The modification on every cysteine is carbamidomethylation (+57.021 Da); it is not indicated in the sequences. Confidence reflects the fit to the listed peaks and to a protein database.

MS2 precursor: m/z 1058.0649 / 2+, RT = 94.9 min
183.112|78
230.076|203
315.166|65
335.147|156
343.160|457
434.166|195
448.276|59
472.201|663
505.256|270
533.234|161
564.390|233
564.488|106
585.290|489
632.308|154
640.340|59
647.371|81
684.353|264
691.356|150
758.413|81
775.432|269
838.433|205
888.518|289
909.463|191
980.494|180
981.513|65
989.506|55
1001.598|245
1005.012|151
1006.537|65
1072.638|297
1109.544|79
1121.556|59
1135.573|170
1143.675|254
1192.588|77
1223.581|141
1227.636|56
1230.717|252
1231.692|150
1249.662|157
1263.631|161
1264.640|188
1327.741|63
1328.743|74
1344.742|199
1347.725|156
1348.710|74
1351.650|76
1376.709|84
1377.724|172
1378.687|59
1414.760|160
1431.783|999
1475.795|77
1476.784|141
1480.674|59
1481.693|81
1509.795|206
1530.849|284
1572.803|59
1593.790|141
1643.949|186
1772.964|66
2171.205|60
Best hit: NDIELVSNSAALIQQATTVK [99%]
Mods: none
Elemental formula: C90H155N25O33
Theoretical neutral mass: 2114.1219 Da
Precursor error: -3.1 ppm
Share of listed intensity explained: 54%
Bonds covered: 14 of 19
Measured neutral mass: 2114.115 Da
Annotated peaks: b2 = 230.076; a3 = 315.166; b3 = 343.160; y4 = 448.276; b4 = 472.201; b5 = 585.290; y6 = 647.371; b6 = 684.353; y7-NH3 = 758.413; y7 = 775.432; y8 = 888.518; y9 = 1001.598; y10 = 1072.638; y11 = 1143.675; b12 = 1227.636; y12 = 1230.717; y13-NH3 = 1327.741; y13-NH3 M+1 = 1328.743; y13 = 1344.742; y14-NH3 = 1414.760; y14 = 1431.783; y15 = 1530.849; y16 = 1643.949; y17 = 1772.964

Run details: Source species: Homo sapiens. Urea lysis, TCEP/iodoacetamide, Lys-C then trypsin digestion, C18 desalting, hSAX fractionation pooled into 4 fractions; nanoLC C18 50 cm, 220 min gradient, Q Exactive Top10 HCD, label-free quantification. Sample details: strain: NB4; material: cells; medium: RPMI-1640; method: label-free nanoLC-MS/MS, Q Exactive, Top10 HCD. Fragmented using HCD.